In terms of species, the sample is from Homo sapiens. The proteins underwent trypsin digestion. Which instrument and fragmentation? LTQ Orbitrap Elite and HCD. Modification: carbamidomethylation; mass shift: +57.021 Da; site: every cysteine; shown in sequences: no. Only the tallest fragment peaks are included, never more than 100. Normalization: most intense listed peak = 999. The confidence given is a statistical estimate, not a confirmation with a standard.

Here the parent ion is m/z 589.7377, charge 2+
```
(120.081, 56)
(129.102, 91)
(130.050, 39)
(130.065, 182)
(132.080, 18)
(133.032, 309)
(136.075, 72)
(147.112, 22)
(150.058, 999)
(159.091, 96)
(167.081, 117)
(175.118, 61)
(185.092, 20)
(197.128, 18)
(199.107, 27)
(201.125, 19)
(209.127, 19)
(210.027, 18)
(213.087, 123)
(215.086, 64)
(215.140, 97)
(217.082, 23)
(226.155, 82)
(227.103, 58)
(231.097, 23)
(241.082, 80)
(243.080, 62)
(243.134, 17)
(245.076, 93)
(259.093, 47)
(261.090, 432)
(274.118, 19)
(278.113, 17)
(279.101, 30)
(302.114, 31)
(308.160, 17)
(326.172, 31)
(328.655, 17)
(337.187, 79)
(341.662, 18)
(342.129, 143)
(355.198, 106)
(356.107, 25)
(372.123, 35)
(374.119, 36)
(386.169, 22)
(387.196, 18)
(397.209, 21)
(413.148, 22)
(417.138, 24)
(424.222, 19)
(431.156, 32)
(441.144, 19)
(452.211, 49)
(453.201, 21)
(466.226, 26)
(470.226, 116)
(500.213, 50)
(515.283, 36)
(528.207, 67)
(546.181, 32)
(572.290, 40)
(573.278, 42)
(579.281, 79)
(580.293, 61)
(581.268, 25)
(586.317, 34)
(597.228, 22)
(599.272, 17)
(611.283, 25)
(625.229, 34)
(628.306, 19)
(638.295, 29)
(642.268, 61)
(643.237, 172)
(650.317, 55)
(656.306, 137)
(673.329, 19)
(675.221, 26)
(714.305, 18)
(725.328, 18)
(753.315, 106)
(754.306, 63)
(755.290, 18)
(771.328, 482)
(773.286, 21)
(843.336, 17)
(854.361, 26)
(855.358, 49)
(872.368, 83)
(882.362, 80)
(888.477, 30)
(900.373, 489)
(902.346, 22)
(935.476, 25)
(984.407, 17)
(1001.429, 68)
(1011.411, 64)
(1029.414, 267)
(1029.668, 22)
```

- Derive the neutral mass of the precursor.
  1177.461 Da, calculated as (m/z − 1.00728) × 2.

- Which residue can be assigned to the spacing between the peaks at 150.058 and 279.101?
  Observed difference: 129.043. Matching residue: glutamate (E). Residue mass: 129.043.

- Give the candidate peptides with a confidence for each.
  {"KPEDWDEEM": "firm, 99%"}

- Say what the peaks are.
  - 150.06: y1
- 159.09: imm. W
- 209.13: b2-NH3
- 217.08: int ED-CO
- 226.16: b2
- 227.10: b4-NH3++
- 231.10: int EE-CO
- 241.08: int EE-H2O
- 245.08: int ED
- 259.09: int EE
- 261.09: y2-H2O
- 274.12: int DW-CO
- 279.10: y2
- 302.11: int DW
- 328.66: b5++
- 337.19: b3-H2O
- 342.13: int PED
- 355.20: b3
- 356.11: int DEE-H2O
- 374.12: int DEE
- 386.17: b6++
- 413.15: int EDW-H2O
- 417.14: int DWD
- 431.16: int EDW
- 452.21: b4-H2O
- 453.20: b4-NH3
- 470.23: b4
- 528.21: int PEDW
- 546.18: int EDWD
- 628.31: a5
- 638.30: b5-H2O
- 643.24: int PEDWD
- 656.31: b5
- 753.32: b6-H2O
- 754.31: b6-NH3
- 771.33: b6
- 882.36: b7-H2O
- 900.37: b7
- 1011.41: b8-H2O
- 1029.41: b8

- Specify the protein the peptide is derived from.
  Calreticulin (CALR, P27797), residues 249 to 257.